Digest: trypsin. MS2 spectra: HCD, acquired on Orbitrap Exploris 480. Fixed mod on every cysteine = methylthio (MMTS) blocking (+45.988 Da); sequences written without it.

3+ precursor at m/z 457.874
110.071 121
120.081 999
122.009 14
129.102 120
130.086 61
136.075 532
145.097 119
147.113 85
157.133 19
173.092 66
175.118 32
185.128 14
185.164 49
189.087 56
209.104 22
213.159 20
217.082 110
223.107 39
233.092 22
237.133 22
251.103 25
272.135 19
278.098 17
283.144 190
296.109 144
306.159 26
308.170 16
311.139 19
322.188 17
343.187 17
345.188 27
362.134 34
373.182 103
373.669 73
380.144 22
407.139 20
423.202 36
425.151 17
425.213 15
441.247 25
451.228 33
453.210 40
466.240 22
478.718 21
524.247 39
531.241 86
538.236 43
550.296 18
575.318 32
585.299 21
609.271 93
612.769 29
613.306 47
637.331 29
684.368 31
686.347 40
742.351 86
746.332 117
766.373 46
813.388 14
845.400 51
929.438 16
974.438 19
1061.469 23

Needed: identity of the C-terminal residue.
The residue is lysine (K).

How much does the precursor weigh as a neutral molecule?
In daltons, 1370.600, from (m/z − 1.00728) × 3.

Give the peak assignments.
147.11 (y1 +K), 296.11 (y2 +C), 425.15 (y3 +E), 538.24 (y4 +L), 609.27 (y5 +A), 746.33 (y6 +H), 373.67 (y6^2), 845.40 (y7 +V), 423.20 (y7^2), 974.44 (y8 +E), 1061.47 (y9 +S), 531.24 (y9^2), 612.77 (y10^2 +Y), 311.14 (b2 +FY), 129.10 (y1-H2O), 130.09 (y1-NH3), 278.10 (y2-H2O), 407.14 (y3-H2O), 478.72 (y8-H2O^2), 283.14 (a2), 157.13 (int(AL-CO)), 185.13 (int(AL)), 189.09 (int(SE-CO)), 209.10 (int(HA)), 217.08 (int(SE)), 223.11 (int(YS-CO)), 233.09 (int(YS-H2O)), 237.13 (int(VH)), 251.10 (int(YS)), 308.17 (int(VHA)), 322.19 (int(HAL)), 362.13 (int(YSE-H2O)), 380.14 (int(YSE)), 451.23 (int(HALE)), 453.21 (int(SEVH)), 110.07 (immonium H), 120.08 (immonium F), 136.08 (immonium Y)

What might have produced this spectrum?
FYSEVHALECK
Posterior probability: 99%
Could also be: none found

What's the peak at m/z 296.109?
It is y2 at m/z 296.109: the last 2 residues (CK), charge 1+.

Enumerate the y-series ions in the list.
y1, y2, y3, y4, y5, y6, y7, y8, y9 and y10.

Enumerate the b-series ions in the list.
b2.